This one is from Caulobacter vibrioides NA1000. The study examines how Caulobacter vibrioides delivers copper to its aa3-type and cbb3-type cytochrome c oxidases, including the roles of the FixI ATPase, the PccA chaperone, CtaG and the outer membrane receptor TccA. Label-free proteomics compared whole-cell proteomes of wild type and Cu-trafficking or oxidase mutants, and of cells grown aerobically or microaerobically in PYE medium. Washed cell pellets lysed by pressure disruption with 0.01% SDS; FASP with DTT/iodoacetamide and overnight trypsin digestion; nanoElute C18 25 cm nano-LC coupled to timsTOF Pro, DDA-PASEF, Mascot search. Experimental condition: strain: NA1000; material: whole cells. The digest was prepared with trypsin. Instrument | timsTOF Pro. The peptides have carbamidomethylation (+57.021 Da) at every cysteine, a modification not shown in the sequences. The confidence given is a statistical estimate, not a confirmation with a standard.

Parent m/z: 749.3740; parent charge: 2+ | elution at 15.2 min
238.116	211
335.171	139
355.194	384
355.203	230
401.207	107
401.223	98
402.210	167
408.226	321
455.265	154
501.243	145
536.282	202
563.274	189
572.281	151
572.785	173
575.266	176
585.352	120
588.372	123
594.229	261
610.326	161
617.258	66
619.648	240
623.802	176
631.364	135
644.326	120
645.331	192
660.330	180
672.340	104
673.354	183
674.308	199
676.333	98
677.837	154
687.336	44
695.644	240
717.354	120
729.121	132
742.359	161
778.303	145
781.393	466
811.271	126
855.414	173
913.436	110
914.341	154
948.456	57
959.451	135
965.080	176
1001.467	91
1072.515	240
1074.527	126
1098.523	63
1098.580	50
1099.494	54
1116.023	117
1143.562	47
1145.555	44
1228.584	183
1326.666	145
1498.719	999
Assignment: GPTVAAGYHKDPER
Probability correct: 99%
Modified residues: none
Molecular formula: C65H100N20O21
Error: -2.5 ppm
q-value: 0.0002
Protein: Feruloyl-CoA synthetase (CCNA_03446, A0A0H3CBL8)
Organism: Caulobacter vibrioides
Residues the ladder does not order: G1-P2, T3-V4, G7-Y8, K10-D11, P12-R14
Fragment matches: 401.207: y3, 644.326: y5, 781.393: y6, 1001.467: y8, 501.243: y8++, 1072.515: y9, 1143.562: y10, 572.281: y10++, 672.340: y12++, 355.194: b4, 717.354: b8, 563.274: y10-H2O++, 1326.666: y12-NH3, 238.116: b3-H2O, 408.226: b5-H2O, 536.282: b7-H2O, 572.785: y10++ M+1